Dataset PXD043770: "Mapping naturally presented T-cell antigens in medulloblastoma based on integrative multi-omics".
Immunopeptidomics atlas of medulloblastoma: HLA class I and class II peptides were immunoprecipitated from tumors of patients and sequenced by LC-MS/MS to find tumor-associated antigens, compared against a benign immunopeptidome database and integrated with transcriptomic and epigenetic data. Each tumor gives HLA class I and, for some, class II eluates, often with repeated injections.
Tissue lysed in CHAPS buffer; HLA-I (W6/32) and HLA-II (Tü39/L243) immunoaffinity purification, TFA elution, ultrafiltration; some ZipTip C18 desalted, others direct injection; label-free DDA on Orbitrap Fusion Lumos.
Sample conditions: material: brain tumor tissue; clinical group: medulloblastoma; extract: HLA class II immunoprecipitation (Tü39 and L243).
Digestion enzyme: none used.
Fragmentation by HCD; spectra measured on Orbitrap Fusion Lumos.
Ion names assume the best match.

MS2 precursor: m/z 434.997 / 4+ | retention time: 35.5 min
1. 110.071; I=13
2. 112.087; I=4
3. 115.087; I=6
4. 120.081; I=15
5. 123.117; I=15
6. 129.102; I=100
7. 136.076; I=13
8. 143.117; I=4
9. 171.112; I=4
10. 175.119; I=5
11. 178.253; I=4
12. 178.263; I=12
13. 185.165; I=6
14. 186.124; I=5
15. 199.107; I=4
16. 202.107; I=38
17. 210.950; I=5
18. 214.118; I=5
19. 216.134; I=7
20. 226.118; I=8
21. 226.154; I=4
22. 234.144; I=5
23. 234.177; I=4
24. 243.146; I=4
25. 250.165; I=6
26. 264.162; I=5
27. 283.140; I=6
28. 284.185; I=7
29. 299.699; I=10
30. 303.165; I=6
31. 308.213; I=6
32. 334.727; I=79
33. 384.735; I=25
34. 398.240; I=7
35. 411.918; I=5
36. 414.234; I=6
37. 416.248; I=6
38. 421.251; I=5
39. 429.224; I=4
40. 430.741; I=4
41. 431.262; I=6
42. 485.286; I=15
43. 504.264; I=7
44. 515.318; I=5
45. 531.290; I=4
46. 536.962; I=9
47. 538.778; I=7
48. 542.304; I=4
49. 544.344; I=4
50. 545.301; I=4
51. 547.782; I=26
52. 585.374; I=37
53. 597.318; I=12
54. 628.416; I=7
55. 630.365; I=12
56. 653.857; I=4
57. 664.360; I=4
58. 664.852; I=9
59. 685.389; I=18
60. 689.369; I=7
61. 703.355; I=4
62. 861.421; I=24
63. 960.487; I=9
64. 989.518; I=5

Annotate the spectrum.
234.144: y2 +KS, 504.264: y9(2+), 547.782: y10(2+) +S, 597.318: y11(2+) +V, 653.857: y12(2+) +L, 536.962: y15(3+) +SSK, 216.134: b2 +KS, 303.165: b3 +S, 431.262: b4 +K, 544.344: b5 +L, 989.518: y9-H2O, 538.778: y10-H2O(2+), 199.107: b2-NH3, 414.234: b4-NH3, 264.162: b5-NH3(2+), 430.741: precursor-NH3(4+), 112.087: Imm-R-NH3, 120.081: Imm-F

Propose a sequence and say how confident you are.
KSSKLVSANRLFGDKS - 99%

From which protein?
Antithrombin-III (SERPINC1, P01008), residues 168 to 183.

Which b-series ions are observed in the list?
b2, b3, b4 and b5.

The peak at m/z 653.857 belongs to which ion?
m/z 653.857 is y12(2+): the last 12 residues (LVSANRLFGDKS), charge 2+.